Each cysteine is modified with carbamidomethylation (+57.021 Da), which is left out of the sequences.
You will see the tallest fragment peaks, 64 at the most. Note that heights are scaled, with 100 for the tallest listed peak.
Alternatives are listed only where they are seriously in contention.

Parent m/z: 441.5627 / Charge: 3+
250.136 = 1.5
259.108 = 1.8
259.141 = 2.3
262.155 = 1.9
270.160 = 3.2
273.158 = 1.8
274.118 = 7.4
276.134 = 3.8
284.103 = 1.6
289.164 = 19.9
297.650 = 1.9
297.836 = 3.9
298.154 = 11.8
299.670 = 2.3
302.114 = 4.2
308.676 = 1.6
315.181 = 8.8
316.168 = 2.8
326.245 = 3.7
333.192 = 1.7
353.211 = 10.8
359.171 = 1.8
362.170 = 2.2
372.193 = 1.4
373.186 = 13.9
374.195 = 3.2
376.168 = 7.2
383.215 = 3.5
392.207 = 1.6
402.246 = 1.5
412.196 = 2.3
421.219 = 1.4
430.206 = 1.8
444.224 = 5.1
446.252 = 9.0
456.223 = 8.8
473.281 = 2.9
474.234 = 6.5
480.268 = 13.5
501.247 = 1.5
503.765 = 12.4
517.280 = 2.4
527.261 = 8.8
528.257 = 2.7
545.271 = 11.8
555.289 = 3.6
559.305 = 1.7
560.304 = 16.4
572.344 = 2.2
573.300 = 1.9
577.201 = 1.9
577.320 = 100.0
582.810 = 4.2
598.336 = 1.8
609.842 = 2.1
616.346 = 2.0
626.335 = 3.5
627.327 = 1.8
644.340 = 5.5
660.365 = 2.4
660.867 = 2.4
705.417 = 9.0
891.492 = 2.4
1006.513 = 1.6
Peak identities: y3 +VQR at 402.246; y4 +A at 473.281; y5 +V at 572.344; y11++ at 582.810; b5 at 372.193
Top hit: SAAAALVEVAVQR plus a calcium ion in place of two protons (+37.947 Da), site not determined, toss-up

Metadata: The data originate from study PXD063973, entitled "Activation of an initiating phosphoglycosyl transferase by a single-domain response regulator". Organism of origin: Myxococcus xanthus DK 1622. Experimental condition: strain: DK1622 background; material: cells. Cleavage enzyme: trypsin. MS2 spectra: HCD, acquired on Orbitrap Exploris 480.